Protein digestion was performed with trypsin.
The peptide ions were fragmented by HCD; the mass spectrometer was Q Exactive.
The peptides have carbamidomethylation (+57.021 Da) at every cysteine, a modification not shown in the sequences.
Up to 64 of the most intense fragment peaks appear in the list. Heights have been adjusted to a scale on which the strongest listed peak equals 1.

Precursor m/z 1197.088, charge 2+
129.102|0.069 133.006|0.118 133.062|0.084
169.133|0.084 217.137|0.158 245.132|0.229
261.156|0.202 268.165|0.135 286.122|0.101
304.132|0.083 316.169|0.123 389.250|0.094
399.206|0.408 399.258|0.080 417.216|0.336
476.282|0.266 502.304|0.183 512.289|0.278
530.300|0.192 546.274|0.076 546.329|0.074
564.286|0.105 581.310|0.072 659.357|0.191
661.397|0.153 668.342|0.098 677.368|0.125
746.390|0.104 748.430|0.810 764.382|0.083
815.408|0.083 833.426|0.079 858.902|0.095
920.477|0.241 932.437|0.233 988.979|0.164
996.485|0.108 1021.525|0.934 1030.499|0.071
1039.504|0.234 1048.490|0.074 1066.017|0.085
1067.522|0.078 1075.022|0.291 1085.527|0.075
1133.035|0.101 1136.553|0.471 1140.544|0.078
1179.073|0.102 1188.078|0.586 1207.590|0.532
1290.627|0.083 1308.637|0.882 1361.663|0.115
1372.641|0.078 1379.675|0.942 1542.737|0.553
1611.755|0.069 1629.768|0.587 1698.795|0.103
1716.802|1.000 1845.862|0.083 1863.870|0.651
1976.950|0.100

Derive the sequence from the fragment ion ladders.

For the precursor at m/z 1197.088 in charge state 2+, the neutral mass is 2392.161 Da.

y series, read from the C-terminus, starting from water plus a proton (19.018):
y(n) 261.156: +242.138 = a gap that could be E + L/I, or K + N
y(n) 389.250: +128.094 = K
y(n) 476.282: +87.032 = S
y(n) 661.397: +185.115 = a gap that could be G + K
y(n) 748.430: +87.033 = S
y(n) 920.477: +172.047 = a gap that could be D + G
y(n) 1021.525: +101.048 = T
y(n) 1136.553: +115.028 = D
y(n) 1207.590: +71.037 = A
y(n) 1308.637: +101.047 = T
y(n) 1379.675: +71.038 = A
y(n) 1542.737: +163.062 = Y
y(n) 1629.768: +87.031 = S
y(n) 1716.802: +87.034 = S
y(n) 1863.870: +147.068 = F
y(n) 1976.950: +113.080 = L/I
The gap from the last y ion to the whole peptide (MH+) is 416.22, which corresponds to unidentified residues

From a start of one proton (1.007), the b ions read from the N-terminal end:
b2 245.132: +244.125 = a gap that could be F + P, or L/I + M
b3 316.169: +71.037 = A
b4 417.216: +101.047 = T
b5 530.300: +113.084 = L/I
b6 677.368: +147.068 = F
b(n) 1085.527: +408.159 = unidentified residues
b(n) 1372.641: +287.114 = a gap that could be T + W

Result: [gap 244.125]ATLFSSYATADT[gap 172.047]S[gap 185.115]SK[gap 242.138], incomplete where a mass is shown. Read L as L or I.

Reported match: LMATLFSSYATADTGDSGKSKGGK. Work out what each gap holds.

The gap of 244.125 is LM, calculated 244.125.
The gap of 172.047 is GD, calculated 172.048.
The gap of 185.115 is GK, calculated 185.116.
The gap of 242.138 is GGK, calculated 242.138.
The peptide's calculated mass is 2392.158 Da.

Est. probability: 0.99
Ion assignments: 129.102 [y1-H2O], 217.137 [a2], 245.132 [b2], 261.156 [y3], 286.122 [int(MAT-H2O)], 304.132 [int(MAT)], 316.169 [b3], 389.250 [y4], 399.206 [b4-H2O], 417.216 [b4], 476.282 [y5], 502.304 [a5], 512.289 [b5-H2O], 530.300 [b5], 659.357 [b6-H2O], 661.397 [y7], 677.368 [b6], 746.390 [b7-H2O], 748.430 [y8], 833.426 [b8-H2O], 858.902 [y18^2+], 920.477 [y10], 932.437 [y19^2+], 988.979 [y20^2+], 996.485 [b9-H2O], 1021.525 [y11], 1030.499 [y21-H2O^2+], 1039.504 [y21^2+], 1066.017 [y22-H2O^2+], 1067.522 [b10-H2O], 1075.022 [y22^2+], 1085.527 [b10], 1136.553 [y12], 1140.544 [y23^2+], 1188.078 [precursor-H2O^2+], 1207.590 [y13], 1290.627 [y14-H2O], 1308.637 [y14], 1361.663 [y15-H2O], 1372.641 [b13], 1379.675 [y15], 1542.737 [y16], 1611.755 [y17-H2O], 1629.768 [y17], 1698.795 [y18-H2O], 1716.802 [y18], 1845.862 [y19-H2O], 1863.870 [y19], 1976.950 [y20]